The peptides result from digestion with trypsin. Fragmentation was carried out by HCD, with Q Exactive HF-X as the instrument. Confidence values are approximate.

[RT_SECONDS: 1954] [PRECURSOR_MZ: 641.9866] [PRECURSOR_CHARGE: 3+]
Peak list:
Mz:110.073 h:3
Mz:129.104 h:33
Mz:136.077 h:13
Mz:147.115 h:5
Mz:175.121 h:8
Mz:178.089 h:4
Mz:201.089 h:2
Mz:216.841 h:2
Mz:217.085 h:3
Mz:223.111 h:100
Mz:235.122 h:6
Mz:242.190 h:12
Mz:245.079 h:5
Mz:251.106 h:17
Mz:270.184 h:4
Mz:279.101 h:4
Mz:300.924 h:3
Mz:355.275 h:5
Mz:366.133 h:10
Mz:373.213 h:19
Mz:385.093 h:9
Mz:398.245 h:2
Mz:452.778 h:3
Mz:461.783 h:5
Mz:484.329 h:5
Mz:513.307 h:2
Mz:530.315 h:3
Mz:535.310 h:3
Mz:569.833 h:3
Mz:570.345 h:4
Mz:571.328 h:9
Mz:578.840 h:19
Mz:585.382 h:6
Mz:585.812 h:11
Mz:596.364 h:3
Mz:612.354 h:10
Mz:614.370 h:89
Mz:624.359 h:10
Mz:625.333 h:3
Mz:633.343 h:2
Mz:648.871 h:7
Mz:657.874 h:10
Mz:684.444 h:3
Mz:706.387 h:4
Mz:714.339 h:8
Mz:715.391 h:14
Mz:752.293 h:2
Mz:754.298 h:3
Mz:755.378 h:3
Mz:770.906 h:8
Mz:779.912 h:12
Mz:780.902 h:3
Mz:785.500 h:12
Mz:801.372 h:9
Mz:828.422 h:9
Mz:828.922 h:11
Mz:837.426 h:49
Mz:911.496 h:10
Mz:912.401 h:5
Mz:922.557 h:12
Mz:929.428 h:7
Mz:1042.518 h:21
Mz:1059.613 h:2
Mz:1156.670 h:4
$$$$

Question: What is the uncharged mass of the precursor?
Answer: 1922.938 Da [(m/z − 1.00728) × 3].

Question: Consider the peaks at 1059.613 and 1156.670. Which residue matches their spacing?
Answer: For a gap of 97.057, the match is proline (P), with residue mass 97.053.

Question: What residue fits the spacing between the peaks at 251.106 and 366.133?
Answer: A difference of 115.027 is observed; it matches aspartate (D), residue mass 115.027.

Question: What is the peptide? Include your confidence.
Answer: SYDEDGTPHHTVTPIVR
Match confidence: very strong, 99%

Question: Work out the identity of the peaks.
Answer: 110.073 is immonium H, 136.077 is immonium Y, 175.121 is y1, 217.085 is int(DE-CO), 223.111 is a2, 235.122 is int(PH), 245.079 is int(DE), 251.106 is b2, 279.101 is int(YD), 366.133 is b3, 452.778 is y8-H2O^2, 461.783 is y8^2, 484.329 is y4, 530.315 is y9^2, 569.833 is y10-H2O^2, 578.840 is y10^2, 585.382 is y5, 648.871 is y12-H2O^2, 657.874 is y12^2, 684.444 is y6, 706.387 is y13-H2O^2, 715.391 is y13^2, 770.906 is y14-H2O^2, 779.912 is y14^2, 785.500 is y7, 828.422 is y15-H2O^2, 828.922 is y15-NH3^2, 837.426 is y15^2, 922.557 is y8, 1059.613 is y9, 1156.670 is y10
Probable co-eluting peptide: IKIQSPEDPEK, 2+, precursor 642.35. Ions: 147.115 is y1, 242.190 is b2, 355.275 is b3, 373.213 is y3, 714.339 is y6, 801.372 is y7, 911.496 is b8, 929.428 is y8, 1042.518 is y9